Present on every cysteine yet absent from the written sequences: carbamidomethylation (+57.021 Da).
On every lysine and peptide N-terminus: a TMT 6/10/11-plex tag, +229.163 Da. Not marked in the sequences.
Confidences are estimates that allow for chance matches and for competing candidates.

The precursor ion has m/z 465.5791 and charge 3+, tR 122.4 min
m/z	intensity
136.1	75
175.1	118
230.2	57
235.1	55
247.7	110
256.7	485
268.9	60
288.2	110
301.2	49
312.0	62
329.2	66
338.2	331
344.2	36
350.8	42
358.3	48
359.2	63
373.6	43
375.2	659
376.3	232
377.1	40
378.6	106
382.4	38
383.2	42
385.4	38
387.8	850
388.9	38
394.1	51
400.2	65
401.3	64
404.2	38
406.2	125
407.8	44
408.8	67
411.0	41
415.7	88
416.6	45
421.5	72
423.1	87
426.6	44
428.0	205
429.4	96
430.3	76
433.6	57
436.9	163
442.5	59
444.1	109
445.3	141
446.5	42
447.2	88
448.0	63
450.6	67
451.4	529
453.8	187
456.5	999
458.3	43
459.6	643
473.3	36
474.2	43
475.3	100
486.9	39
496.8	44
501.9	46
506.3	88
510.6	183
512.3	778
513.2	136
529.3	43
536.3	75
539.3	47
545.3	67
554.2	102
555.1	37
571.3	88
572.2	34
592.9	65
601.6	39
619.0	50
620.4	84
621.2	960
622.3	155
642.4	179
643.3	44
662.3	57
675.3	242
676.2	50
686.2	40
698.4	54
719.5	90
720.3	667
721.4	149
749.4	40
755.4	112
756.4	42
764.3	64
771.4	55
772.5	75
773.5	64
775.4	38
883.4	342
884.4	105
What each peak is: 175.1 (y1); 288.2 (y2); 375.2 (y3); 512.3 (y4); 256.7 (y4^2); 675.3 (y5); 338.2 (y5^2); 387.8 (y6^2); 445.3 (y7^2); 506.3 (b2); 621.2 (b3); 720.3 (b4); 883.4 (b5); 554.2 (b7^2); 247.7 (y4-H2O^2); 459.6 (precursor-H2O^3); 136.1 (imm. Y); 376.3 (y3 M+1); 513.2 (y4 M+1); 622.3 (b3 M+1); 676.2 (y5 M+1); 721.4 (b4 M+1); 884.4 (b5 M+1)
Peptide call: FEDVYHSLR
Confidence: 0.99
Formula: C61[13C]4H96N15[15N]O18 | Monoisotopic mass: 1393.7193 Da | Matched intensity: 53% | From protein: Arylacetamide deacetylase (Aadac, Q9QZH8) | Location: 156-164 | Taxon: Rattus norvegicus | Measured neutral mass: 1393.715 Da

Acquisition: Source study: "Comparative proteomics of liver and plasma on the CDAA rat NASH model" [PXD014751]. Origin (species): Rattus norvegicus. Recorded for this sample: strain: Han Wistar (RjHan:WI); time: 12 weeks on diet; diet: CDAA and CSAA animals mixed in one TMT plex. Cleaved with trypsin. Mass spectrometer Orbitrap Fusion Lumos, fragmentation CID. Fragment m/z values are accurate only to about 0.5.